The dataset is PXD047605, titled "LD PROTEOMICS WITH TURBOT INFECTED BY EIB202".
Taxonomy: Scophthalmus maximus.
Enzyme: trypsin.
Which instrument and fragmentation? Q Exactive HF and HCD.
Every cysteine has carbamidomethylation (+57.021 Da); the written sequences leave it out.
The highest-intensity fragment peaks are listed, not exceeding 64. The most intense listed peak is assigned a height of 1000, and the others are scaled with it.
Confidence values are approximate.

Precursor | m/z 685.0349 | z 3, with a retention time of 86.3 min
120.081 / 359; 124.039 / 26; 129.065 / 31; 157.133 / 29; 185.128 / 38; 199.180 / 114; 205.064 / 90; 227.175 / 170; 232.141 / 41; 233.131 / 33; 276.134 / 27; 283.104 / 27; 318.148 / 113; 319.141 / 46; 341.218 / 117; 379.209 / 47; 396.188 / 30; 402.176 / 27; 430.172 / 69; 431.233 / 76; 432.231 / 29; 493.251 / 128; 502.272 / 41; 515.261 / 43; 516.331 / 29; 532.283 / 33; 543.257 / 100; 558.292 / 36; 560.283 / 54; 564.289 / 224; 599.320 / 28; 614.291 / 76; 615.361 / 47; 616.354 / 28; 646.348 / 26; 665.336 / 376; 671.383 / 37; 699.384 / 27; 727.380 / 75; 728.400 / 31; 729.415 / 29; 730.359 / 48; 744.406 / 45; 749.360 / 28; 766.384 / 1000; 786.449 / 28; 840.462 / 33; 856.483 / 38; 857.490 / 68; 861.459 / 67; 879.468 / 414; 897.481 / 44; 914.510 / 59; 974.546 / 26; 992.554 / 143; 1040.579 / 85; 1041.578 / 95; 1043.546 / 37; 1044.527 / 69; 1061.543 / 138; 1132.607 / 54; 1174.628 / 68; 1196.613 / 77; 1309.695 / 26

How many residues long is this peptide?
20 residues long.

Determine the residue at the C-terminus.
Arginine, symbol R.

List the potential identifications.
GAFGNLALLGM[+15.9949]ILTTANFGR (very strong, 99%)

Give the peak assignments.
120.081	Imm-F
129.065	b2
157.133	internal LA-CO
185.128	internal LA
199.180	internal LL-CO
205.064	internal GM[+15.9949]
227.175	internal LL
232.141	y2
276.134	b3
318.148	internal LGM[+15.9949]
319.141	internal FGN
379.209	y3
430.172	b5-NH3
431.233	y8-H2O²⁺
493.251	y4
543.257	b6-NH3
560.283	b6
564.289	y5
614.291	b7-NH3
646.348	y12-H2O²⁺
665.336	y6
727.380	b8-NH3
744.406	b8
749.360	y7-NH3
766.384	y7
840.462	b9-NH3
857.490	b9
861.459	y8-H2O
879.468	y8
897.481	b10-NH3
914.510	b10
974.546	y9-H2O
992.554	y9
1044.527	b11-NH3
1061.543	b11
1132.607	y11-CH4SO
1174.628	b12
1196.613	y11
1309.695	y12

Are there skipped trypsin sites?
No missed sites.

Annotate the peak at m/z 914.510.
The peak at m/z 914.510 is the ion b10, which here means the first 10 residues (GAFGNLALLG), charge 1+.

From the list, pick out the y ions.
y2, y3, y4, y5, y6, y7, y8, y9, y11 and y12.